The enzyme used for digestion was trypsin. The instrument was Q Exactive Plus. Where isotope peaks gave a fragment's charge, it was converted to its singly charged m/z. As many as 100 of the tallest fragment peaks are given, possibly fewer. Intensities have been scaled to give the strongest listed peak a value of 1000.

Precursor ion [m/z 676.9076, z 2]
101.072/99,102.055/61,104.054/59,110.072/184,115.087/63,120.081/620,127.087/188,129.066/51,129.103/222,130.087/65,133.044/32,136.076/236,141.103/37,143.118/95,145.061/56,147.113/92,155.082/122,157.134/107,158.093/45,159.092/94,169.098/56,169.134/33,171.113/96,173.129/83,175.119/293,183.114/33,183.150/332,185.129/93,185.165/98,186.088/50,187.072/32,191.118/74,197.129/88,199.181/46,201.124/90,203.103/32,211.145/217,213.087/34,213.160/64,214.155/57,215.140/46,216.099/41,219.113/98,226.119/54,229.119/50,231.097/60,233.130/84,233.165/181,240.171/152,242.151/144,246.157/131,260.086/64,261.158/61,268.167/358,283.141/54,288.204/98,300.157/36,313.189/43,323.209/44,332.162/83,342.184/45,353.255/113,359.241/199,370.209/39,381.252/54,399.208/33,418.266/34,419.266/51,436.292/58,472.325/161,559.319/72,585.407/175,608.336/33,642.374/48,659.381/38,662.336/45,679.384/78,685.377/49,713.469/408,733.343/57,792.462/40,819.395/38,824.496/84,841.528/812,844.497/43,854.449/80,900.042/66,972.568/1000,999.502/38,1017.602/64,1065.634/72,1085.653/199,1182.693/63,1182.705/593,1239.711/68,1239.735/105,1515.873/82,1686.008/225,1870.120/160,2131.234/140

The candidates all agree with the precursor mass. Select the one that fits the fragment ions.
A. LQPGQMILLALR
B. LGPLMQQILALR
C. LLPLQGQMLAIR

B fits best.

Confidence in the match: 99%
Assigned peaks:
ion	m/z
Q immonium	101.072
M immonium	104.054
internal-GP-CO	127.087
a2	143.118
internal-GP	155.082
internal-LA-CO	157.134
y1-NH3	158.093
b2	171.113
y1	175.119
internal-PL-CO	183.150
internal-LA	185.129
internal-PL	211.145
internal-QI-CO	214.155
a3	240.171
internal-QI	242.151
b3	268.167
y2	288.204
internal-PLM	342.184
a4	353.255
y3	359.241
internal-QQI	370.209
b4	381.252
internal-GPLM	399.208
y4	472.325
y5	585.407
y6	713.469
y7-NH3	824.496
y7	841.528
y8	972.568
y9	1085.653
y10	1182.705
y11	1239.735